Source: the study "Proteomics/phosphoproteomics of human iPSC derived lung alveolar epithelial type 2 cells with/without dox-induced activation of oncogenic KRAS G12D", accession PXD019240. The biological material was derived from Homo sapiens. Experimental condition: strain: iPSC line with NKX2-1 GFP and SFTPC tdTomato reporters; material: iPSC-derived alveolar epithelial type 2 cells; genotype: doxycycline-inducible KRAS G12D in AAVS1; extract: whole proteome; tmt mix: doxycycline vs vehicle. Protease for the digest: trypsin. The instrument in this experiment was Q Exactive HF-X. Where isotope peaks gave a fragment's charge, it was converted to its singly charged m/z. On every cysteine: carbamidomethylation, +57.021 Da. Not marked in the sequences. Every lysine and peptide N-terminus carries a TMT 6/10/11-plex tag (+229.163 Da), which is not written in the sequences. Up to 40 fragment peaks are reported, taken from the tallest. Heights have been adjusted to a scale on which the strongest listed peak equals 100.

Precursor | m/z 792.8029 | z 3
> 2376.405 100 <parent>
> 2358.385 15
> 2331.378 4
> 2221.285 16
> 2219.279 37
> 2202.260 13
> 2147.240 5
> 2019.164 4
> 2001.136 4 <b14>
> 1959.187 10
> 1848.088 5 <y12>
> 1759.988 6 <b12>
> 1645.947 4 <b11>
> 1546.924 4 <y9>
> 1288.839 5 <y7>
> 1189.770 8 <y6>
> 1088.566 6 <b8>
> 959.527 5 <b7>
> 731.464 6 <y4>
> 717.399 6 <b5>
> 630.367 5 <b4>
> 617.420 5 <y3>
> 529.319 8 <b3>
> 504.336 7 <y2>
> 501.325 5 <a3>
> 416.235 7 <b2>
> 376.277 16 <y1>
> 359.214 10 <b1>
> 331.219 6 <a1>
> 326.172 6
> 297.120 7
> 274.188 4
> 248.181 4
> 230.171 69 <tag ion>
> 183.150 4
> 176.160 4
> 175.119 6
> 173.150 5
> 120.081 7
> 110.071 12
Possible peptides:
1) EGLTSIEEVTKNLQK - 99%
Mods: only the fixed ones
Formula: C96[13C]12H185N22[15N]3O33
Monoisotopic mass: 2375.3880 Da
Error: -0.5 ppm
Intensity explained: 64%
Backbone bonds with an ion: 13 of 14
From protein: Plectin (PLEC, Q15149)
Protein positions: 4050-4064
Order not shown by the fragments: T10-K11